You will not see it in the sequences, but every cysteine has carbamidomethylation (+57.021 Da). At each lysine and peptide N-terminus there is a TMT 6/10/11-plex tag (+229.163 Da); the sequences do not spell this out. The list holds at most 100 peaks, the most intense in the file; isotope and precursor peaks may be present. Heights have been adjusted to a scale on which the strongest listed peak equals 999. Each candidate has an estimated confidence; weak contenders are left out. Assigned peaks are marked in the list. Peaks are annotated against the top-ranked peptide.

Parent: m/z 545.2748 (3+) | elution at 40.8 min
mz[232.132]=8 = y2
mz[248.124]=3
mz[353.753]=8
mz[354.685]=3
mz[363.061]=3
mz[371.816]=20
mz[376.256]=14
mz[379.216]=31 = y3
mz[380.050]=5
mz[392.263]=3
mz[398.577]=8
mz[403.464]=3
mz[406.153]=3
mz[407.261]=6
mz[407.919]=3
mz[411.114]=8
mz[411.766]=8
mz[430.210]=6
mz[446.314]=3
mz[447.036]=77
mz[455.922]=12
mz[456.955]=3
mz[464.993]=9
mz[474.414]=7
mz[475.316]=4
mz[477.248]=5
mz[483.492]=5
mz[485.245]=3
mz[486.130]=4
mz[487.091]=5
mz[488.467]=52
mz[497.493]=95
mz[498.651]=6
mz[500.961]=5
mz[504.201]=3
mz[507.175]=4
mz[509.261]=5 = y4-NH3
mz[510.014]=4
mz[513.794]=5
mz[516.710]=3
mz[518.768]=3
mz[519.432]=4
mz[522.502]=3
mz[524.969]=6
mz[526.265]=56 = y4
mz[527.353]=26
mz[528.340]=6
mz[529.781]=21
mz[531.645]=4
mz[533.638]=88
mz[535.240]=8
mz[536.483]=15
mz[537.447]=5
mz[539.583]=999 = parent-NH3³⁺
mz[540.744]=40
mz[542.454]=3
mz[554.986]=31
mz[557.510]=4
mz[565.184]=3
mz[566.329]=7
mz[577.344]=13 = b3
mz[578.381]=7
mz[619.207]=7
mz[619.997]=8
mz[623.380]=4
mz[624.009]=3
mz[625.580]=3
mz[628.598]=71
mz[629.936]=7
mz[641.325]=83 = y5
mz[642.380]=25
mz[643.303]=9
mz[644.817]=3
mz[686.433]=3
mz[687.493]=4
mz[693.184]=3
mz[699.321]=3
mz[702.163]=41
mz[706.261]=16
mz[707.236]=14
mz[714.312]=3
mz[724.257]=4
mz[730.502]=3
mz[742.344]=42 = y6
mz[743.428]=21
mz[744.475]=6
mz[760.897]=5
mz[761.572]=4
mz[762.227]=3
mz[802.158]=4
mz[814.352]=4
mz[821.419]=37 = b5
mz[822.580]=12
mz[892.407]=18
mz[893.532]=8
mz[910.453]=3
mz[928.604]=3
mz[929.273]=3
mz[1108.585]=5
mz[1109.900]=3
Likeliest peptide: VTFEDATDFFGR [confident]
Mods: only the fixed ones | Precursor mass error: +2.4 ppm | Bond coverage: 7 of 11 | Protein's organism: Homo sapiens | Observed mass: 1632.803 Da | Residues whose order the peaks leave open: V1-F3, E4-D5, G11-R12

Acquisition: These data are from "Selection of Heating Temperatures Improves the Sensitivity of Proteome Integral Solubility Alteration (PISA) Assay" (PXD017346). Sample origin: Homo sapiens. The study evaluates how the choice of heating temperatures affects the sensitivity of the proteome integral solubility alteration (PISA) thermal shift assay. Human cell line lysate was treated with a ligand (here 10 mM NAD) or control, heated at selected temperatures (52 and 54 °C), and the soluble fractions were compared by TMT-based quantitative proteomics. Cleavage enzyme: trypsin. Instrument: Orbitrap Fusion, CID.